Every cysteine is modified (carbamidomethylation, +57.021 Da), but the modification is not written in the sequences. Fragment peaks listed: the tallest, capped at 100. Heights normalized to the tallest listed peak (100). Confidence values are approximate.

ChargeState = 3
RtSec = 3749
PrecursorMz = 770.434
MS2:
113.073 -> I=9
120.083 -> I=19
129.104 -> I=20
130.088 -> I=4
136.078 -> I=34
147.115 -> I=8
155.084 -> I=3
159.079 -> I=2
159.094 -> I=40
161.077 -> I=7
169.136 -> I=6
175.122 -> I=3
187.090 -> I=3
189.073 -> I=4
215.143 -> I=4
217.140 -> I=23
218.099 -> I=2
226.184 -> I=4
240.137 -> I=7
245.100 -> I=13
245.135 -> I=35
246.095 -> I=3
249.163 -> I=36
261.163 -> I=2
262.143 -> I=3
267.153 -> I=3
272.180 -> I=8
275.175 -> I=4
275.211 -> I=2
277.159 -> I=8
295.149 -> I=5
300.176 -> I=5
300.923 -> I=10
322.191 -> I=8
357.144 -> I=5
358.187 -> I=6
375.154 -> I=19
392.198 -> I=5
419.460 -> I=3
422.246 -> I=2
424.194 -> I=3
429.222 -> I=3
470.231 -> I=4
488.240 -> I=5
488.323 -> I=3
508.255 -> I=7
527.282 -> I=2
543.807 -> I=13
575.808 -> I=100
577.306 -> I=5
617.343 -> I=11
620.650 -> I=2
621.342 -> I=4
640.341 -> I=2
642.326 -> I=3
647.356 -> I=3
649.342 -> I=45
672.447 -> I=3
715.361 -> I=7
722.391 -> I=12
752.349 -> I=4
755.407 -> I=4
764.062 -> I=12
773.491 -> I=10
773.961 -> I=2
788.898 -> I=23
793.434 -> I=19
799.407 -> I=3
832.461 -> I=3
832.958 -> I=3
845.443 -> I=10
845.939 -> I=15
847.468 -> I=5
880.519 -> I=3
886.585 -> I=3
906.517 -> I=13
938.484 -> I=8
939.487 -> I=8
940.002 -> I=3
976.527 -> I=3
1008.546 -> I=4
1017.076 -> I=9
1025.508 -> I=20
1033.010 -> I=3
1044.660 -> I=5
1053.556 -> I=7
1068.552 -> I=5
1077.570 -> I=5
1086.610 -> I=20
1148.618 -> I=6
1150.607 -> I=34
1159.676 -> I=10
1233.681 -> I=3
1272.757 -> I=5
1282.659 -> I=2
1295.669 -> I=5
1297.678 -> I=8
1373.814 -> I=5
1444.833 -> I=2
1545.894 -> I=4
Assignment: YLDGTTITATIDGTITALNVKK
Chance of being right: 99%
Modified residues: none | Molecular formula: C102H173N25O35 | Calculated monoisotopic mass: 2308.2526 Da | Share of listed intensity explained: 25% | Bonds covered: 14 of 21 | Protein: HlyD family efflux transporter periplasmic adaptor subunit (RAK27_02255, A0AAW9JQ85) | Residues: 89-110 | Protein's organism: Carnobacterium maltaromaticum | Residues whose order the peaks leave open: Y1-L2, D3-T5, T6-I7, G13-T14, A17-L18, N19-V20
Fragment matches: y1 +K (147.115); y2 +K (275.211); y4 +NV (488.323); y6 +AL (672.447); y7 +T (773.491); y8 +I (886.585); y10 +GT (1044.660); y11 +D (1159.676); y12 +I (1272.757); y13 +T (1373.814); y14 +A (1444.833); y15 +T (1545.894); y17²⁺ +TI (880.519); y20²⁺ +DGT (1017.076); b2 +YL (277.159); b11 (1150.607); y1-H2O (129.104); y1-NH3 (130.088); y20-NH3²⁺ (1008.546); a2 (249.163); internal DGTT (375.154); immonium Y (136.078)
Further peaks fit a co-eluting peptide: IMFPM(+15.99)IATLGEFR [z=2] - y1 (175.122); b2 (245.135); y2 (322.191); y4 (508.255); y5 (621.342); y6 (722.391); y8 (906.517); y9 (1053.556); y11 (1297.678)

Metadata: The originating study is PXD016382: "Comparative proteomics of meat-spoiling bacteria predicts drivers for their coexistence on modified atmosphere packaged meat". Experimental condition: material: bacterial cells; medium: meat simulation medium; time: exponential growth phase. The proteins were cleaved with trypsin. Run on Q Exactive HF-X, fragmented with HCD.